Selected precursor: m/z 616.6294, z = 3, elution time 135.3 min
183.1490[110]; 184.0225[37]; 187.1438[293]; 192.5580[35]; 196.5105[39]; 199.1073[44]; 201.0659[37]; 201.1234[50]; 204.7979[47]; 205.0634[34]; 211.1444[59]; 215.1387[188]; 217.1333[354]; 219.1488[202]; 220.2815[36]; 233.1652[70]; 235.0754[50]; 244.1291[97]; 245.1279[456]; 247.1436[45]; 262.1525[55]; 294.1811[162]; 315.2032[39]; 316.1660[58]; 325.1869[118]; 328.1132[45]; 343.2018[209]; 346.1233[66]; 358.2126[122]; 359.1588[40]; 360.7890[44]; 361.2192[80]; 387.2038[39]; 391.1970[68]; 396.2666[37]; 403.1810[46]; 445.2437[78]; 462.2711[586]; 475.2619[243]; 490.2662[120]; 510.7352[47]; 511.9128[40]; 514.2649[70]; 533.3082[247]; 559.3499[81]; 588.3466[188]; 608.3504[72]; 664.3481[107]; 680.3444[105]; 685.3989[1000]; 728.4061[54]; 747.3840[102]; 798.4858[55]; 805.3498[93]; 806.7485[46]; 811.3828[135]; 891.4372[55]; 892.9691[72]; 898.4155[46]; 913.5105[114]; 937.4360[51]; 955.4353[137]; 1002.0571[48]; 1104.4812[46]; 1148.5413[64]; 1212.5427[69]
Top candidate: LTPFISSM[Oxidation]GSM[Oxidation]MAPAFK (0.60); LTPFISSM[Oxidation]GSMM[Oxidation]APAFK (0.40)
Localization is not certain.
Annotation (first sequence): 294.1811 (y2), 462.2711 (y4), 533.3082 (y5), 664.3481 (y6), 811.3828 (y7), 898.4155 (y8), 955.4353 (y9), 215.1387 (b2), 445.2437 (y4-NH3), 747.3840 (y7-CH4SO), 891.4372 (y9-CH4SO), 1212.5427 (y12-CH4SO), 187.1438 (a2), 316.1660 (internal PAF), 358.2126 (internal PFI), 387.2038 (internal APAF)

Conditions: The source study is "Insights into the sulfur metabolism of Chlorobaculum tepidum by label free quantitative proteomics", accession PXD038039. Origin (species): Chlorobaculum tepidum TLS. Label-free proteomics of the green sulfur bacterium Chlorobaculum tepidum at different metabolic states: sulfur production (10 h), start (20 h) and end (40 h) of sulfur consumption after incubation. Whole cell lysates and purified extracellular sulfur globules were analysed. The sample: material: whole cell lysate; time: 40 hours post incubation. Proteins were proteolysed with trypsin. The fragmentation method was HCD.